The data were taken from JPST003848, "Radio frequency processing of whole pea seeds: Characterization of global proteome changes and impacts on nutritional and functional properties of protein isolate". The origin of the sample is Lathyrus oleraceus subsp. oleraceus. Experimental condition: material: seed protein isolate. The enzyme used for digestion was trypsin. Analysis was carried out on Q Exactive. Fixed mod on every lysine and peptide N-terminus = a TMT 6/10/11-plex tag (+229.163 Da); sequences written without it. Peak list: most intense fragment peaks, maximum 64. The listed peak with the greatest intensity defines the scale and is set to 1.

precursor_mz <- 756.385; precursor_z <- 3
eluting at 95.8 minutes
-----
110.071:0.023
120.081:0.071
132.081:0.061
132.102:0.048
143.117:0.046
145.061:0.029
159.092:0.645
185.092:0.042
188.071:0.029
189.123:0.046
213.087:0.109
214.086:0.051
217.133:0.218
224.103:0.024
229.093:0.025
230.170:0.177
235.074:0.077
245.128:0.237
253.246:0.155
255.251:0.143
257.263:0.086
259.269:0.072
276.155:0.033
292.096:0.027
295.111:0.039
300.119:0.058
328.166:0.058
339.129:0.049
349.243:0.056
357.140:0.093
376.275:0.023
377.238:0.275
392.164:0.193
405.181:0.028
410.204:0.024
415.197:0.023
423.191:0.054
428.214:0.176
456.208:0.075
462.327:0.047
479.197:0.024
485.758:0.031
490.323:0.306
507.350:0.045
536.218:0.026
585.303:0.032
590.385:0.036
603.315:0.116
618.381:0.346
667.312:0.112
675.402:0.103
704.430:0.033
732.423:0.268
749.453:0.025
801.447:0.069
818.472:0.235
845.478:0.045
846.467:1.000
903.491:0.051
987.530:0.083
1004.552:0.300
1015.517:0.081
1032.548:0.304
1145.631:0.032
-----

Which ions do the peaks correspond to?
120.081 (Imm-F), 132.102 (y1+), 145.061 (internal SG), 159.092 (Imm-W), 185.092 (internal PD-CO), 189.123 (y2+), 213.087 (internal PD), 217.133 (internal PF-CO), 229.093 (internal GGN), 230.170 (whole tag), 235.074 (internal M(ox)S), 245.128 (internal PF), 276.155 (y3+), 292.096 (internal M(ox)SG), 295.111 (internal FM(ox)), 300.119 (internal PDS), 349.243 (a1+), 357.140 (internal PDSG), 377.238 (b1+), 392.164 (internal PFM(ox)), 405.181 (y4-H2O+), 423.191 (y4+), 456.208 (internal PDSGV), 462.327 (a2+), 479.197 (internal PFM(ox)S), 490.323 (b2+), 536.218 (internal PFM(ox)SG), 590.385 (a3+), 603.315 (y6-CH4SO+), 618.381 (b3+), 667.312 (y6+), 675.402 (b4+), 704.430 (a5+), 732.423 (b5+), 818.472 (a6+), 846.467 (b6+), 1004.552 (a7+), 1015.517 (b7-NH3+), 1032.548 (b7+), 1145.631 (b8+)

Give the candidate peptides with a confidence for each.
FLQGGNWIPDSGVPFM(ox)SGI
Confidence: secure, 99%

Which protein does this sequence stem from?
Pectinesterase (KIW84_076417, A0A9D4VWF3, Pisum sativum), residues 472 to 490.

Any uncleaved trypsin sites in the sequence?
Count: 0.

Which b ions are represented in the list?
b1, b2, b3, b4, b5, b6, b7 and b8.

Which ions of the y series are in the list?
y1, y2, y3, y4 and y6.